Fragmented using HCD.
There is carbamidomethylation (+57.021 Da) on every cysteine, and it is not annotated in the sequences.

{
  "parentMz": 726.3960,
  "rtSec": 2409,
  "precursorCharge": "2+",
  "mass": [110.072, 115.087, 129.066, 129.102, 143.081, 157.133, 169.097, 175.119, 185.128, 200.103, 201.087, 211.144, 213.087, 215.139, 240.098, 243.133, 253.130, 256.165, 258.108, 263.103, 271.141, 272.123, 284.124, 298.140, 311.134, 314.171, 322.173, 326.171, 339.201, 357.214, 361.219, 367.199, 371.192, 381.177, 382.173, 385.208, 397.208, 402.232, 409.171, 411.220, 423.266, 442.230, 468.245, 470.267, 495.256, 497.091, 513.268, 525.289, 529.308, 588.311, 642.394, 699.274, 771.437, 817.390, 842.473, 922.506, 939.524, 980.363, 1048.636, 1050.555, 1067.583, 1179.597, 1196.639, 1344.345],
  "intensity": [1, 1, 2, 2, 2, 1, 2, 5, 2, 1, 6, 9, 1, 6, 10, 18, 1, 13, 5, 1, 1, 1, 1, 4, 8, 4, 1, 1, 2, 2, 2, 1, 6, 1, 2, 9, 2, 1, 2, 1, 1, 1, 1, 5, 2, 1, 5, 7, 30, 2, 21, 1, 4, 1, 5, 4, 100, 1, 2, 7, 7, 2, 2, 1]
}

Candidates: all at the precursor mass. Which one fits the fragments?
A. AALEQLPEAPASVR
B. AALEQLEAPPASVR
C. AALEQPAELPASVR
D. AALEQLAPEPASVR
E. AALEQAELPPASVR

The answer is C.

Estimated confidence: very high
Labelled peaks: 115.087 (a2) | 143.081 (b2) | 157.133 (int AL-CO) | 169.097 (int PA) | 175.119 (y1) | 185.128 (int AL) | 201.087 (int AE) | 211.144 (int LP) | 215.139 (int LE-CO) | 240.098 (int EQ-H2O) | 243.133 (int LE) | 256.165 (b3) | 258.108 (int EQ) | 298.140 (int PAE) | 314.171 (int ALE) | 357.214 (a4) | 361.219 (y3) | 367.199 (b4-H2O) | 371.192 (int LEQ) | 385.208 (b4) | 442.230 (int ALEQ) | 468.245 (int LEQP) | 470.267 (y9^2) | 495.256 (b5-H2O) | 513.268 (b5) | 525.289 (y10-H2O^2) | 529.308 (y5) | 642.394 (y6) | 771.437 (y7) | 842.473 (y8) | 922.506 (y9-NH3) | 939.524 (y9) | 1050.555 (y10-NH3) | 1067.583 (y10) | 1179.597 (y11-NH3)